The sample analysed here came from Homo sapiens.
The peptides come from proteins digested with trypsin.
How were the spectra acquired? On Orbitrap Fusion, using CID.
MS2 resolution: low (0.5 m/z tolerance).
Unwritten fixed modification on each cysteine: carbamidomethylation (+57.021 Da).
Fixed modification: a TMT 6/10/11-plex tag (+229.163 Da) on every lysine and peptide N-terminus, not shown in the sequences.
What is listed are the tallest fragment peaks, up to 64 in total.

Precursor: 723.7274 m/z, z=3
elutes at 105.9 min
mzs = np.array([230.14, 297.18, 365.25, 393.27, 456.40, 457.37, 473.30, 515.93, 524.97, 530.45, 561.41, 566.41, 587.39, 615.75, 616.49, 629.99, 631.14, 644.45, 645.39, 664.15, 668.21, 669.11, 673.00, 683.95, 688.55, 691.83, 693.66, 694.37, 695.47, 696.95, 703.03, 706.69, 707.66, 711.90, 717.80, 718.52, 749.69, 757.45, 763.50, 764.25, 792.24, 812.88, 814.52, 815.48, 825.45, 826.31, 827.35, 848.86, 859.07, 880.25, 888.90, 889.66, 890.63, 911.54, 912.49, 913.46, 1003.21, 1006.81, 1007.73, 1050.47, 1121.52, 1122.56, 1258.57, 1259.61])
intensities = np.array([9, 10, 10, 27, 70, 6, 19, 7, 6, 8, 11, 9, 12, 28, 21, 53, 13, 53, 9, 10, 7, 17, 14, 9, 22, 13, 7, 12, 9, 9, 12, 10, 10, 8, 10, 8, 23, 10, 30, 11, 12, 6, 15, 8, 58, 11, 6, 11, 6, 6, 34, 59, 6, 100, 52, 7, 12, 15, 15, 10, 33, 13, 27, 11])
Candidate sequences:
1) YPGFMPQAHPGLGGGPK, probability 0.99
Molecular formula: C95[13C]8H155N23[15N]2O24S
Precursor mass error: -0.1 ppm
Matched intensity: 64%
Backbone bonds with an ion: 12 of 16
Protein's organism: Homo sapiens
Precursor neutral mass: 2168.160 Da
Order not fixed by the main ion series: P2-F4, P6-Q7, P16-K17
What each peak is:
a1 365.25
b1 393.27
y8 2+ 456.40
y2 473.30
y9-H2O 2+ 515.93
y9 2+ 524.97
y3 530.45
b8 2+ 561.41
y4 587.39
b9 2+ 629.99
y5 644.45
y5 13C 645.39
y12 2+ 673.00
b4 694.37
precursor-H2O 3+ 717.80
y6 757.45
b12 2+ 763.50
b13 2+ 792.24
y7 814.52
y7 13C 815.48
b5 825.45
b5 13C 826.31
b15 2+ 848.86
y16 2+ 888.90
y8 911.54
y8 13C 912.49
b7 1050.47
b8 1121.52
b8 13C 1122.56
b9 1258.57
b9 13C 1259.61